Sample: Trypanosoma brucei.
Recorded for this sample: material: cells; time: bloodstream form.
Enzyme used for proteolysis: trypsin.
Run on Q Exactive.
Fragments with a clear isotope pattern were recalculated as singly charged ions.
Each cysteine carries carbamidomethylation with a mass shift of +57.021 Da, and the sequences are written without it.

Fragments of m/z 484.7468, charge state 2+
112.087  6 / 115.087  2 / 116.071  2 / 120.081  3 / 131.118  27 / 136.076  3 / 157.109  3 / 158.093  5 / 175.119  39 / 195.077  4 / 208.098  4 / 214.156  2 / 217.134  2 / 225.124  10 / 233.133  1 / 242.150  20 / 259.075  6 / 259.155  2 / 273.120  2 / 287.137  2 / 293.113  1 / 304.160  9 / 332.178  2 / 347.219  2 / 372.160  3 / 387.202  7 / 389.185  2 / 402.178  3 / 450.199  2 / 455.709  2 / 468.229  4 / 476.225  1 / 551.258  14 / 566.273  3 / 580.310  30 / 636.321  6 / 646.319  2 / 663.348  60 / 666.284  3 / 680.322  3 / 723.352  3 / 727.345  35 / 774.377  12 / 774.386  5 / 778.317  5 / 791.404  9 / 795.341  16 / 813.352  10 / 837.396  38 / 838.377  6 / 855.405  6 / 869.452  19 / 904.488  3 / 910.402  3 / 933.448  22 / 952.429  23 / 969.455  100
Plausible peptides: {"LQM[+15.9949]LYER": "99%"}
Chemical formula: C42H69N11O13S | Matched intensity: 47% | Cleavages seen: 5 of 6 | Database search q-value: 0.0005 | Precursor neutral mass: 967.479 Da
Assignments: 175.119 is y1, 304.160 is y2, 580.310 is y4, 727.345 is y5, 855.405 is y6, 242.150 is b2, 389.185 is b3, 157.109 is y1-H2O, 158.093 is y1-NH3, 287.137 is y2-NH3, 450.199 is y3-NH3, 663.348 is y5-CH4SO, 791.404 is y6-CH4SO, 837.396 is y6-H2O, 838.377 is y6-NH3, 225.124 is b2-NH3, 372.160 is b3-NH3, 214.156 is a2, 112.087 is Imm-R-NH3, 136.076 is Imm-Y